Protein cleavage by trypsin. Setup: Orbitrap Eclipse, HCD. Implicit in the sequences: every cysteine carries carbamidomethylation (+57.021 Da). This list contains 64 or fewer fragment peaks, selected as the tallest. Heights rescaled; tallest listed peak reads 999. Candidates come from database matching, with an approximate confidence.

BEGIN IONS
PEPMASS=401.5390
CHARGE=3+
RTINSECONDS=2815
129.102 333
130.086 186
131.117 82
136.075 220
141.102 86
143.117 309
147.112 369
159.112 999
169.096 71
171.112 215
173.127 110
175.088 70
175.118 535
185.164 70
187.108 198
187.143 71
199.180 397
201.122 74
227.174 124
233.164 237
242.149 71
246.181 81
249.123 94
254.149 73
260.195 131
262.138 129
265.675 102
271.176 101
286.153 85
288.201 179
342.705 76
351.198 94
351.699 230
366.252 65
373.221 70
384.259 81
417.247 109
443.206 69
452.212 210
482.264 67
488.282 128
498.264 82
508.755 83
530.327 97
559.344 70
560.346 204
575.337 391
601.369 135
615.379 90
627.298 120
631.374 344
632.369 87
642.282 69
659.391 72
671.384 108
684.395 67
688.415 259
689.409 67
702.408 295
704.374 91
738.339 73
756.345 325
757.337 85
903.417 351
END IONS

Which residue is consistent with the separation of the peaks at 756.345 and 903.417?
The gap comes to 147.072. The residue that fits is phenylalanine (F), residue mass 147.068.

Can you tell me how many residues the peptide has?
The peptide has 10 residues.

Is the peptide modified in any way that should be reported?
No reportable modification.

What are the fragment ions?
* 129.102 = y1-H2O
* 130.086 = y1-NH3
* 147.112 = y1
* 159.112 = a2
* 169.096 = b2-H2O
* 187.108 = b2
* 262.138 = y2
* 443.206 = y7-H2O²⁺
* 452.212 = y7²⁺
* 498.264 = y4
* 508.755 = y8²⁺
* 738.339 = y6-H2O
* 756.345 = y6
* 903.417 = y7

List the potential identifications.
SVIFEEHVDK (confidence 99%)

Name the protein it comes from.
3-hydroxyisobutyryl-CoA hydrolase (Hibch, A0A8C2M4P8), residues 257 to 266.